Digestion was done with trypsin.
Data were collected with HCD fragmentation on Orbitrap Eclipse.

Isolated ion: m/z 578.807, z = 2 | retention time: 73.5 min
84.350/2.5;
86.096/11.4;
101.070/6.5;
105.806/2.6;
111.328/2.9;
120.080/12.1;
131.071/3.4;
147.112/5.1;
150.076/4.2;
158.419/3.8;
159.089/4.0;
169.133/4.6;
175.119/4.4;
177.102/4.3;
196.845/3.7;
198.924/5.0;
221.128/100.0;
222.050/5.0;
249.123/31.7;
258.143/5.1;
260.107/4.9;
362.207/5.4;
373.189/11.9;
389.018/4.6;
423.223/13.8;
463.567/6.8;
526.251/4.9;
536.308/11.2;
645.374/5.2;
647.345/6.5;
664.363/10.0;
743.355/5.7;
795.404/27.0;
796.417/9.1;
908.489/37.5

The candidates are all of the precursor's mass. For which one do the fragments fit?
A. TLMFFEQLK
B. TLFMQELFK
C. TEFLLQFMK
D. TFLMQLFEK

Choice D, TFLMQLFEK. Count of matched b and y ions: 2 for A, 5 for B, 1 for C and 8 for D.

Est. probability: 99%
Fragment matches:
  86.096 Imm-L/I
  101.070 Imm-Q
  120.080 Imm-F
  147.112 y(1)
  221.128 a(2)
  249.123 b(2)
  258.143 y(2)-H2O
  260.107 int MQ
  362.207 b(3)
  373.189 int LMQ
  423.223 y(3)
  536.308 y(4)
  647.345 y(5)-NH3
  664.363 y(5)
  795.404 y(6)
  908.489 y(7)